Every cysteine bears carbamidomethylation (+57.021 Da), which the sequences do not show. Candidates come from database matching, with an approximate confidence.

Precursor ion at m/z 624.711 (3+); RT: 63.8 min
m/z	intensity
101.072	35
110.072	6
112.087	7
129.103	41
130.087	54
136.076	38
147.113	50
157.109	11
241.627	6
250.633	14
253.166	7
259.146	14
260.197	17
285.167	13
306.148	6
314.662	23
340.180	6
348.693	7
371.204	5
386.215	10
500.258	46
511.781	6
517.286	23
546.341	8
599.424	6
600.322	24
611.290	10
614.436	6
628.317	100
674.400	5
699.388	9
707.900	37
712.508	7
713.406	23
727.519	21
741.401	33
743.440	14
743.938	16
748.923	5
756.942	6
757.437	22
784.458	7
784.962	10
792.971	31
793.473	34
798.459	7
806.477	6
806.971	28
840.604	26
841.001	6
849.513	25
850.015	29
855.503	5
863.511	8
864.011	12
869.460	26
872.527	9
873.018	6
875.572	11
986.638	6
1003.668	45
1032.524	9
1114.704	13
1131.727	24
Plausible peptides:
1. RQTNQLQYLLRVVLK [99%]
Calculated monoisotopic mass: 1871.1105 Da
Bonds covered: 13 of 14
Protein: Bromodomain-containing protein 4 (BRD4, O60885)
Position in protein: 58-72
Species: Homo sapiens
Order not shown by the fragments: R1-Q2
Assigned peaks:
- 101.07: immonium Q
- 112.09: immonium R-17
- 129.10: y1-18
- 130.09: y1-17
- 136.08: immonium Y
- 147.11: y1
- 241.63: b4-18^2+
- 250.63: b4^2+
- 260.20: y2
- 285.17: b2
- 306.15: b5-17^2+
- 314.66: b5^2+
- 371.20: b6^2+
- 386.22: b3
- 500.26: b4
- 546.34: YLLR internal
- 600.32: a5
- 611.29: b5-17
- 614.44: y5
- 628.32: b5
- 699.39: b11-17^2+
- 707.90: b11^2+
- 713.41: a6
- 727.52: y6
- 741.40: b6
- 748.92: b12-17^2+
- 757.44: b12^2+
- 798.46: b13-17^2+
- 806.97: b13^2+
- 840.60: y7
- 849.51: y14-18^2+
- 850.02: y14-18^2+ isotope
- 863.51: b14^2+
- 864.01: b14^2+ isotope
- 869.46: b7
- 986.64: y8-17
- 1003.67: y8
- 1032.52: b8
- 1114.70: y9-17
- 1131.73: y9

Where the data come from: Species of origin: Homo sapiens. The study develops a proteomic method to map SUMO2 modification sites on a proteome-wide scale. Human cells expressing 6His-tagged SUMO2 with a T90K mutation were used; SUMO2-conjugated proteins were purified and digested, and diGly-lysine remnant peptides were immunoprecipitated and analysed by LC-MS/MS, with heat shock among the conditions. Ni-NTA purification of 6His-SUMO2(T90K) conjugates from HEK293 cell lysates, Lys-C (optionally Glu-C) digestion, anti-diGly-lysine peptide immunoprecipitation, LC-MS/MS on Q Exactive. Sample details: material: cells; method: Q Exactive LC-MS/MS. How were the ions fragmented? By HCD.